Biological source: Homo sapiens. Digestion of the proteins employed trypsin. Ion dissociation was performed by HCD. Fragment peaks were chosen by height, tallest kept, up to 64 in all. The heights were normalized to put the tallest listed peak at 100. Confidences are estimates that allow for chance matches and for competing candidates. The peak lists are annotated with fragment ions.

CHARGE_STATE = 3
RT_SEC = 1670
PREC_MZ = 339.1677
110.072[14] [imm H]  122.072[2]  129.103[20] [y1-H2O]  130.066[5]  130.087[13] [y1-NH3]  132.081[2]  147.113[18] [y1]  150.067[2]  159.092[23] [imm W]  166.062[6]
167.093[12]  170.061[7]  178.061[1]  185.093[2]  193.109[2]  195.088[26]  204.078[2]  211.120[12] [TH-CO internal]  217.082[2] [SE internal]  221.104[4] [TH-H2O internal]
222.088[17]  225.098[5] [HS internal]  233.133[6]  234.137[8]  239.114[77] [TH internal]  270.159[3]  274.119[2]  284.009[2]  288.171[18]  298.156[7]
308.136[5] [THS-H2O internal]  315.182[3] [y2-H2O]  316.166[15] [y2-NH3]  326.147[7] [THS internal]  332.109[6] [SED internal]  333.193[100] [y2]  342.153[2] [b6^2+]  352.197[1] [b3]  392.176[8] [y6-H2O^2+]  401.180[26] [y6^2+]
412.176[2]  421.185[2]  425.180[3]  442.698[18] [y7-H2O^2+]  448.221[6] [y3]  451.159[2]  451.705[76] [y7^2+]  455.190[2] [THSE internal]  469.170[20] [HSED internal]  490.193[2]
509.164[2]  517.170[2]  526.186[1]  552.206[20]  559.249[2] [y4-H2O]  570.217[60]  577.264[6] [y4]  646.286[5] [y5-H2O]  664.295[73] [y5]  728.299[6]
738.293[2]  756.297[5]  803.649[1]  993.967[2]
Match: ITHSEDWK
ID confidence: almost certain
Chemical formula: C45H66N12O15; Explained intensity: 70%; Bond coverage: 7 of 7; Source protein: Vascular endothelial growth factor D (VEGFD, O43915); Protein positions: 56-63; Organism: Homo sapiens; Precursor neutral mass: 1014.481 Da; Residues the ladder does not order: none